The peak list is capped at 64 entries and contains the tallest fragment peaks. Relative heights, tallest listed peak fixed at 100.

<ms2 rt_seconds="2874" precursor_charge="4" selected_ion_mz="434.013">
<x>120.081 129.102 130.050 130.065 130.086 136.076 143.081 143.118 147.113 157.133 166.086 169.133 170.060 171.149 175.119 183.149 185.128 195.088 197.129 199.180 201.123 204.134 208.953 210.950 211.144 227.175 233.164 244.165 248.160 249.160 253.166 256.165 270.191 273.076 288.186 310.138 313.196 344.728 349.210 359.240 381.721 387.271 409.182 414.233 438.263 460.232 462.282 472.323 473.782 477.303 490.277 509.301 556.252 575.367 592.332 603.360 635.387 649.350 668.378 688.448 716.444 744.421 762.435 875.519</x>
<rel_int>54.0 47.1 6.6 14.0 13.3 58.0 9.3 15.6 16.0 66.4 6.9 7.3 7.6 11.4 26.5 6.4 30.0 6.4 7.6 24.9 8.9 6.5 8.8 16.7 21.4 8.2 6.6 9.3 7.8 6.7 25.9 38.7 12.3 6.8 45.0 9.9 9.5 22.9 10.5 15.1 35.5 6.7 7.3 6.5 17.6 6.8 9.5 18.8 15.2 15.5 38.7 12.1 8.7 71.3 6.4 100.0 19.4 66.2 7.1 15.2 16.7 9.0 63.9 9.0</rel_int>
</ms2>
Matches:
1. LRYGLLAAILGDKTTK 99%
Share of listed intensity explained: 67%
Cleavages seen: 13 of 15
Protein's organism: Mus musculus
Order taken from the database: L1-R2, Y3-G4
Identified fragments: 147.113 y1, 248.160 y2, 349.210 y3, 477.303 y4, 592.332 y5, 649.350 y6, 762.435 y7, 381.721 y7(2+), 875.519 y8, 438.263 y8(2+), 473.782 y9(2+), 509.301 y10(2+), 270.191 b2, 490.277 b4, 603.360 b5, 716.444 b6, 462.282 b13(3+), 129.102 y1-18, 130.086 y1-17, 744.421 y7-18, 253.166 b2-17, 575.367 a5, 688.448 a6, 143.081 internal AA, 157.133 internal LA-28, 185.128 internal LA, 199.180 internal LL-28, 227.175 internal LL, 256.165 internal LAA, 414.233 internal LGDK, 136.076 imm(Y)

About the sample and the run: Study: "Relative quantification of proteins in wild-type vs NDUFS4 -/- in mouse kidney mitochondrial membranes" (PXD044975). Source species: Mus musculus. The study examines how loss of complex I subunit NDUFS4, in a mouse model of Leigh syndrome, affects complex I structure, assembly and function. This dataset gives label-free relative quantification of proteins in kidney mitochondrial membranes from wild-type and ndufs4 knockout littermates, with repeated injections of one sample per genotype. Conditions of this sample: material: kidney mitochondrial membranes; genotype: wild type; health: healthy; time: age 4-5 weeks. Proteolysis was carried out with trypsin. Fragmentation was carried out by HCD, with Q Exactive HF as the instrument.